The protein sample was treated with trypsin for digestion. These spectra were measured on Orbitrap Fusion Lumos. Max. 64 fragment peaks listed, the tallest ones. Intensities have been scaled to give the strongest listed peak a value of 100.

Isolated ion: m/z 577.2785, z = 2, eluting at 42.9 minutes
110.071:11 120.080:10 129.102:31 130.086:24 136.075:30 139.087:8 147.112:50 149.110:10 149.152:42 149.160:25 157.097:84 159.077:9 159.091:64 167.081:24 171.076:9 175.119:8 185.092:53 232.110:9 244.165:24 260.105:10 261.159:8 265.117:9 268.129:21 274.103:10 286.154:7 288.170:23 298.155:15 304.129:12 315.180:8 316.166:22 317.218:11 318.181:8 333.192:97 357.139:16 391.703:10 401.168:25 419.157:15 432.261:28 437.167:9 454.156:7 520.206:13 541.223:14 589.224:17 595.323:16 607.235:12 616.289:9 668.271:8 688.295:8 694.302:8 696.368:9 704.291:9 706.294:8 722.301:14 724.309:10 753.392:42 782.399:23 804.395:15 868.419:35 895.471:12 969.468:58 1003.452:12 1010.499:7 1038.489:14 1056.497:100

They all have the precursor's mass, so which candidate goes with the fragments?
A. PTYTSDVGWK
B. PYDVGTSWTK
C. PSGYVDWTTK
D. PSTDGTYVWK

It's D: PSTDGTYVWK.

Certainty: high, 99%
Fragment ions: y1-H2O 129.102; y1-NH3 130.086; Imm-Y 136.075; y1 147.112; a2 157.097; internal-GT 159.077; Imm-W 159.091; b2-H2O 167.081; b2 185.092; internal-TY 265.117; b3-H2O 268.129; internal-TDG 274.103; internal-VW 286.154; y2-H2O 315.180; y2-NH3 316.166; y2 333.192; b4 401.168; y3 432.261; internal-DGTY 437.167; b6-H2O 541.223; y4 595.323; a7 694.302; y5 696.368; b7-H2O 704.291; b7 722.301; y6 753.392; y7 868.419; y8 969.468; y9-H2O 1038.489; y9 1056.497